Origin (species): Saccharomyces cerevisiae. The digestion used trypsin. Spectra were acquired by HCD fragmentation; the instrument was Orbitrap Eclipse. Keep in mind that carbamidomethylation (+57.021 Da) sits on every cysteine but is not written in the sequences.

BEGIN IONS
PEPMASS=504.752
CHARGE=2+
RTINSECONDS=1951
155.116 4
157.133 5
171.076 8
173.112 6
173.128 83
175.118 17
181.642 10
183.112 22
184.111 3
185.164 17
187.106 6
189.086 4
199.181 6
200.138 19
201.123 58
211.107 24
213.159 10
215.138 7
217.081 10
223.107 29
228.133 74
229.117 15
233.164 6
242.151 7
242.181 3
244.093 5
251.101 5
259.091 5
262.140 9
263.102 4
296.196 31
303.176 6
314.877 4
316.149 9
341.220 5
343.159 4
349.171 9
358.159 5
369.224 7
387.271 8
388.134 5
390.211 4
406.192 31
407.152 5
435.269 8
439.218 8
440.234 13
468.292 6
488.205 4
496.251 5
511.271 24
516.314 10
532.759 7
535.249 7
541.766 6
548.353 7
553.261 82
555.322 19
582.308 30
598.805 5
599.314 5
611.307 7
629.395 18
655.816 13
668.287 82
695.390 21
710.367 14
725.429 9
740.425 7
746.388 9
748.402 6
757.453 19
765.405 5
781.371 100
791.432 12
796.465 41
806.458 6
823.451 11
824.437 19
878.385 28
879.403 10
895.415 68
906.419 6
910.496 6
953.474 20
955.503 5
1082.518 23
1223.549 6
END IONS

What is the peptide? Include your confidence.
1. LNIDFGSDK, 0.99

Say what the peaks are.
200.138 a2
211.107 b2-NH3
228.133 b2
262.140 y2
341.220 b3
343.159 internal NID
349.171 y3
406.192 y4
407.152 internal DFGS
439.218 b4-NH3
535.249 y5-H2O
553.261 y5
668.287 y6
781.371 y7
878.385 y8-NH3
895.415 y8

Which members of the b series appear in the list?
b2 and b3.

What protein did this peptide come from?
Nucleoporin NUP188 (NUP188, P52593), residues 1236 to 1244.